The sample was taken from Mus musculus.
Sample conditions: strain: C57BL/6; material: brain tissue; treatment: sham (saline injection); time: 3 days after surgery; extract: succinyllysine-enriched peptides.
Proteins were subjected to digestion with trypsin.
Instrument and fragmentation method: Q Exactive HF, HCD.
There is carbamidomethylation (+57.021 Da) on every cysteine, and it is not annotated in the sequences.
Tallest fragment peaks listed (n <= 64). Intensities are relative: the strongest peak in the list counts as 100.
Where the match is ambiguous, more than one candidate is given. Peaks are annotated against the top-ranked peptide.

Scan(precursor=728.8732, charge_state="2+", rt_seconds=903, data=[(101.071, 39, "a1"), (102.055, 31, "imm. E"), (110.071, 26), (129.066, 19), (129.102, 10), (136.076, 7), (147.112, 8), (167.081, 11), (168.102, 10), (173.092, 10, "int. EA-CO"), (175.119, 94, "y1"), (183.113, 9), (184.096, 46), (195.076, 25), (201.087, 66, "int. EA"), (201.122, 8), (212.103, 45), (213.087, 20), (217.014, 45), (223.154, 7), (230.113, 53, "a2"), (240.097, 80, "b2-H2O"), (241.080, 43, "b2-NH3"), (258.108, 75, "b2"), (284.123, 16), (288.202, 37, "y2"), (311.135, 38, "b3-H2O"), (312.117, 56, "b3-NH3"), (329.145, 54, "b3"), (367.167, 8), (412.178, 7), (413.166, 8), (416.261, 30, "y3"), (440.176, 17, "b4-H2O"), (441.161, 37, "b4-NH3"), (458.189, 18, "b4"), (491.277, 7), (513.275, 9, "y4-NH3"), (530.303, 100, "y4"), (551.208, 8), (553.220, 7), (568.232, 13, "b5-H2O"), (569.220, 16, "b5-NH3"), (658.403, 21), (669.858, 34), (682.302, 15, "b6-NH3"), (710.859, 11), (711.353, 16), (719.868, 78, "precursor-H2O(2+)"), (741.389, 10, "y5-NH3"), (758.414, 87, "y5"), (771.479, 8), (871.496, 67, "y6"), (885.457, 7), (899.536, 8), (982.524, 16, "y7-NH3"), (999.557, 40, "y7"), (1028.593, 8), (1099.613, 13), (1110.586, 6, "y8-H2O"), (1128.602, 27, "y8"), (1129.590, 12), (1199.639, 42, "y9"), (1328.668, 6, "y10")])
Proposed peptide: QEAEQLK(+100.02)NQIR (0.99)
Modifications: succinylation on K7
Chemical formula: C60H101N19O23
Monoisotopic mass: 1455.7318 Da
Mass error: +0.1 ppm
Share of listed intensity explained: 73%
Bonds covered: 10 of 10
Protein match: Guanine nucleotide-binding protein G(I)/G(S)/G(T) subunit beta-1 (Gnb1, P62874)
Protein positions: 9-19
Residues whose order the peaks leave open: none